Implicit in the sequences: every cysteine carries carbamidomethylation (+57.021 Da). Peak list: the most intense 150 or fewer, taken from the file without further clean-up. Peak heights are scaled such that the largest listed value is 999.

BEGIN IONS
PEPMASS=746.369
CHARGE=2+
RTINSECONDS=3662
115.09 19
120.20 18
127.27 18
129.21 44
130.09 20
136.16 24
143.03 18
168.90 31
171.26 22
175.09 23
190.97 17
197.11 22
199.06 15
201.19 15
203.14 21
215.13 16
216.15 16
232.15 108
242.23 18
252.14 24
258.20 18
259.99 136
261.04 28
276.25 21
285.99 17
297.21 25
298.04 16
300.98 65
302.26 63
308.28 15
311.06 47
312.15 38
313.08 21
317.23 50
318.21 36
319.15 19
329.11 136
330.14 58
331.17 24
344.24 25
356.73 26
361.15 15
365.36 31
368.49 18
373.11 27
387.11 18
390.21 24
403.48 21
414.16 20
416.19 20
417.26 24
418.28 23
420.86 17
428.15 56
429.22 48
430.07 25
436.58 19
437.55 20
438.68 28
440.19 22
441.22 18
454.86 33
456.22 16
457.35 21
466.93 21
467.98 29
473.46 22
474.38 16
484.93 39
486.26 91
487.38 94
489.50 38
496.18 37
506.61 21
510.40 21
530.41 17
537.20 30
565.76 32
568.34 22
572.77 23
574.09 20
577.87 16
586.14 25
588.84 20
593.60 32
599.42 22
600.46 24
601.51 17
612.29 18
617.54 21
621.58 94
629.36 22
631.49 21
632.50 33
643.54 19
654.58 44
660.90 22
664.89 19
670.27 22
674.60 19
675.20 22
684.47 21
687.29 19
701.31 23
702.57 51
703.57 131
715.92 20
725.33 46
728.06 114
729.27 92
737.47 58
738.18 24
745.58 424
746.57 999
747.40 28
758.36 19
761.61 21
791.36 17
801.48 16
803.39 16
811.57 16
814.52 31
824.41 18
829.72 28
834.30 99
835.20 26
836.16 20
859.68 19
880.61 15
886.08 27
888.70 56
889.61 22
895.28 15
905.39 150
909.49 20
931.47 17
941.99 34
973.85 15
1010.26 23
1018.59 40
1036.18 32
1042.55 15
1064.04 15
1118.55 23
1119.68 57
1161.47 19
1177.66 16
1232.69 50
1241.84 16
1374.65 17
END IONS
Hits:
- CVLTLAMETGPSGR - 99%
PTMs: only the fixed ones
Calculated monoisotopic mass: 1490.7221 Da
Share of listed intensity explained: 15%
Bond coverage: 8 of 13
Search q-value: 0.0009
Measured neutral mass: 1490.723 Da
Peaks accounted for:
* 175.09 = y1
* 232.15 = y2 or a2
* 259.99 = b2
* 373.11 = b3
* 416.19 = y4
* 703.57 = y7
* 737.47 = p-H2O(2+)
* 834.30 = y8
* 835.20 = y8+i
* 905.39 = y9
* 1018.59 = y10
* 1119.68 = y11
* 1232.69 = y12

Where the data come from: The sample under study is from Methylorubrum extorquens PA1. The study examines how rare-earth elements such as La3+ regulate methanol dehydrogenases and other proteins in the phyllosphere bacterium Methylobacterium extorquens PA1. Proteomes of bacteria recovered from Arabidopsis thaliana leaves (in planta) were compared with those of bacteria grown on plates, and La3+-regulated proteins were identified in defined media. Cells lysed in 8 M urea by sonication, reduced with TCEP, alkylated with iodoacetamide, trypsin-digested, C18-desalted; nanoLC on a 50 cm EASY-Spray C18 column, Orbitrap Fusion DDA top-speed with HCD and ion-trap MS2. The protease used was trypsin. The fragmentation method was HCD, and the measurements were made on Orbitrap Fusion. Fragment tolerance: 0.5 m/z.